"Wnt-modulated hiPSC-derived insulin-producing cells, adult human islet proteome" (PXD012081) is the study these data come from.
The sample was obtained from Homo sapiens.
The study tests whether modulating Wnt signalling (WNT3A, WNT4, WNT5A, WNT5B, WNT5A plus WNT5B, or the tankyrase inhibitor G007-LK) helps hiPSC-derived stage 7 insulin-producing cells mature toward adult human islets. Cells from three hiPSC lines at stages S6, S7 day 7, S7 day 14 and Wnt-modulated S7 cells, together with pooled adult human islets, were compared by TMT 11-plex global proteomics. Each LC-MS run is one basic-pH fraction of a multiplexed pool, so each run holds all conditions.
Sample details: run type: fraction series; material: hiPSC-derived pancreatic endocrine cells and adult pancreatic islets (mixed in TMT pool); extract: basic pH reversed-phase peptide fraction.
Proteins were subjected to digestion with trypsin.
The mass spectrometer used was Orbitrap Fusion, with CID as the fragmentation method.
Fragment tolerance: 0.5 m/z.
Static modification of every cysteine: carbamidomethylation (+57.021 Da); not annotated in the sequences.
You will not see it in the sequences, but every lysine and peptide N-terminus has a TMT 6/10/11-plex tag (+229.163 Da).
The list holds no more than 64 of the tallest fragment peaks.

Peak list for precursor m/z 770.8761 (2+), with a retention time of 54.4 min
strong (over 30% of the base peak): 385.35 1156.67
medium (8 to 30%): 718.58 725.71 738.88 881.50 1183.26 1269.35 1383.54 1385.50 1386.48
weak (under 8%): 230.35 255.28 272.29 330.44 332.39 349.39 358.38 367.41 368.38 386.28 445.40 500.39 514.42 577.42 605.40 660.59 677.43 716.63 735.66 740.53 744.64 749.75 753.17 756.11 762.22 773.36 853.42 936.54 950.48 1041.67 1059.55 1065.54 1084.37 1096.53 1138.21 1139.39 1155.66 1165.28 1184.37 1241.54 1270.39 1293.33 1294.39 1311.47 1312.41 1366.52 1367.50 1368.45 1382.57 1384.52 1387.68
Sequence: QSCYLCDLPR
Confidence in the match: 0.99
Calculated monoisotopic mass: 1539.7377 Da
Bond coverage: 7 of 9
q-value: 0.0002
Neutral mass: 1539.738 Da
Assigned peaks:
- b7+, 1156.67
- y3+, 385.35
- y9+, 1183.26
- b5+, 881.50
- b3+, 605.40
- b1+, 358.38
- a4+, 740.53
- y8+, 1096.53
- y9+ isotope, 1184.37
- y7+, 936.54
- b6+, 1041.67
- y3+ isotope, 386.28
- y5+, 660.59
- y2-NH3+, 255.28
- a1+, 330.44
- y2+, 272.29
- b2+, 445.40
- a3+, 577.42
- y4+, 500.39